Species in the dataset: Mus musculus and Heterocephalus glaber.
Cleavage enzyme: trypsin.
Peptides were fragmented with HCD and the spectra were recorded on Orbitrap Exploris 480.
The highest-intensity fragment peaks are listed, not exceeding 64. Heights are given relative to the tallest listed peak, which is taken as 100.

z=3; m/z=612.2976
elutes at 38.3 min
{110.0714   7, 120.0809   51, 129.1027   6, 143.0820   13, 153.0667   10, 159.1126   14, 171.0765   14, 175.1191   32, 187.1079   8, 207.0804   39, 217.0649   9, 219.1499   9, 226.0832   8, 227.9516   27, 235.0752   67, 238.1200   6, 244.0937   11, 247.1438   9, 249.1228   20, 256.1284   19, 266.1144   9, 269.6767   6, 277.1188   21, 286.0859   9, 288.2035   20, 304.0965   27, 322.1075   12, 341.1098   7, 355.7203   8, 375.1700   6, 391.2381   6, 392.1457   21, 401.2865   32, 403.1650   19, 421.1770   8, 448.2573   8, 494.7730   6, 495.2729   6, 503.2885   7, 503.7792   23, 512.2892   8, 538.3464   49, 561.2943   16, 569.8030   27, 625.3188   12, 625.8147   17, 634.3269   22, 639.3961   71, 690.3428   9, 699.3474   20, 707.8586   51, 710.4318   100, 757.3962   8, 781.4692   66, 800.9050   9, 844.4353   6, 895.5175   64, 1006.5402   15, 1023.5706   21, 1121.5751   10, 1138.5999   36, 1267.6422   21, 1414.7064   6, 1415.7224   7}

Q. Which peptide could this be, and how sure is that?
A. M[Oxidation]SSVFEDQNAATHLIR
Probability correct: 99%

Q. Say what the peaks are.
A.
110.0714,immonium H
120.0809,immonium F
143.0820,internal AA
159.1126,internal SV-CO
171.0765,b2-CH4SO
175.1191,y1
187.1079,internal SV
207.0804,a2
217.0649,b2-H2O
219.1499,internal VF-CO
235.0752,b2
244.0937,internal DQ
247.1438,internal VF
249.1228,internal FE-CO
269.6767,y4²⁺
277.1188,internal FE
288.2035,y2
304.0965,b3-H2O
322.1075,b3
355.7203,y6²⁺
391.2381,y7²⁺
392.1457,internal FED
401.2865,y3
403.1650,b4-H2O
421.1770,b4
448.2573,y8²⁺
503.2885,y9-H2O²⁺
503.7792,y9-NH3²⁺
512.2892,y9²⁺
538.3464,y4
561.2943,y10-NH3²⁺
569.8030,y10²⁺
625.3188,y11-H2O²⁺
625.8147,y11-NH3²⁺
634.3269,y11²⁺
639.3961,y5
699.3474,y12-NH3²⁺
707.8586,y12²⁺
710.4318,y6
757.3962,y13²⁺
781.4692,y7
800.9050,y14²⁺
895.5175,y8
1006.5402,y9-NH3
1023.5706,y9
1121.5751,y10-NH3
1138.5999,y10
1267.6422,y11
1414.7064,y12

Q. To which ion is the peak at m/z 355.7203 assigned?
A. The ion y6²⁺ gives the peak at m/z 355.7203; it corresponds to the last 6 residues (ATHLIR), charge 2+.

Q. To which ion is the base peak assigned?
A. The signal at m/z 710.4318 corresponds to y6, namely the last 6 residues (ATHLIR), charge 1+.

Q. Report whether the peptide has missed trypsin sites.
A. No site was missed.